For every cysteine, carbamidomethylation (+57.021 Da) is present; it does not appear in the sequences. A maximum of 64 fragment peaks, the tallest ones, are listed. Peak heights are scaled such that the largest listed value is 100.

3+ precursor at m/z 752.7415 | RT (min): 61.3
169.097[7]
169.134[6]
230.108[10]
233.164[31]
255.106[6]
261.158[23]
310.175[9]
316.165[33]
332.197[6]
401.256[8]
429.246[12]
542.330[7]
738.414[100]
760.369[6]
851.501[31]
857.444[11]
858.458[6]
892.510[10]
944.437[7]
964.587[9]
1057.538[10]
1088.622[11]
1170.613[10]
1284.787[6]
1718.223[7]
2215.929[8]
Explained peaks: 310.175 y2 +YK, 738.414 y6, 851.501 y7 +L, 964.587 y8 +L, 261.158 b2 +FL, 332.197 b3 +A, 857.444 b8, 233.164 a2, 169.097 PA internal, 316.165 PAF internal, 429.246 LPAF internal
Possible identities:
1. FLANPNSLYANSLLPAFLYK, 90%
Chemical formula: C109H162N24O28
Monoisotopic mass: 2255.1990 Da
Precursor mass error: +1.6 ppm
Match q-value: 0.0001
Protein match: BOS complex subunit NCLN (TGGT1_231130, S7V256)
Species: Toxoplasma gondii

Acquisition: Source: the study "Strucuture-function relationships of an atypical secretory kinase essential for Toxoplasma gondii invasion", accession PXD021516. Origin (species): Toxoplasma gondii GT1. Toxoplasma gondii tachyzoites with the rhoptry kinase RON13 knocked down were compared with parental parasites. RON4 was immunoprecipitated and analysed by mass spectrometry to study the RON complex. The study aims to show how RON13 affects phosphorylation and invasion. The protease here was trypsin. Measured on Q Exactive Plus.